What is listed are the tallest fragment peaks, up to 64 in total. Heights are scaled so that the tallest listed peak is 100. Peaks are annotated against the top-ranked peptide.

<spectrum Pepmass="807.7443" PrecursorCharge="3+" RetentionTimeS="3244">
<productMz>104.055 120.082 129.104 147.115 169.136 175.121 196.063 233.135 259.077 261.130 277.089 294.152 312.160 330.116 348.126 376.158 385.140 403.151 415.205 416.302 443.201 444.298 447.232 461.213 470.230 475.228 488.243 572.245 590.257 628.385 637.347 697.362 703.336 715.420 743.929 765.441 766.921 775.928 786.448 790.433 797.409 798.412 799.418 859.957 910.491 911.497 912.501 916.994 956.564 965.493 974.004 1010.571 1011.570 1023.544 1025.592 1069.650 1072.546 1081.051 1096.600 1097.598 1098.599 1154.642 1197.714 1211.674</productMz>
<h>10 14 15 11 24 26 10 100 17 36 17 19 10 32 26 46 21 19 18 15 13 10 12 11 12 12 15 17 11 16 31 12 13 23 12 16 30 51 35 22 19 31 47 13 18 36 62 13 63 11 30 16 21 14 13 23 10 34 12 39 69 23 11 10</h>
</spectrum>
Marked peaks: 104.055 (imm M), 120.082 (imm F), 175.121 (y1), 233.135 (a2), 261.130 (b2), 312.160 (b3-CH4SO), 376.158 (b3), 416.302 (y3), 447.232 (a4), 475.228 (b4), 572.245 (b5-NH3), 628.385 (y5), 715.420 (y6), 859.957 (y15++), 956.564 (y9), 965.493 (y17-NH3++), 974.004 (y17++), 1023.544 (y18++), 1069.650 (y10), 1072.546 (y19-NH3++), 1081.051 (y19++), 1197.714 (y11)
First choice: M[Oxidation]IDVNNFENMQIGLASPDKIR (secure)
PTMs: oxidation on M1
Molecular formula: C103H169N29O34S2
Calculated mass: 2420.1828 Da
Precursor error: +11.7 ppm
Probable second peptide in the scan: EM[Oxidation]AIELFKPFVM[Oxidation]K, 2+, precursor 807.93. Ions: 147.115 (y1), 277.089 (b2), 294.152 (y2), 348.126 (b3), 461.213 (b4), 590.257 (b5), 637.347 (y5), 765.441 (y6), 1025.592 (y8), 1154.642 (y9)

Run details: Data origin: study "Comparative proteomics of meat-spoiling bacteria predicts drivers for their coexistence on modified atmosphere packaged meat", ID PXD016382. Conditions of this sample: material: bacterial cells; medium: meat simulation medium; time: exponential growth phase. Peptides were produced with trypsin as the protease. Tandem mass spectra were obtained on Q Exactive HF-X by means of HCD fragmentation.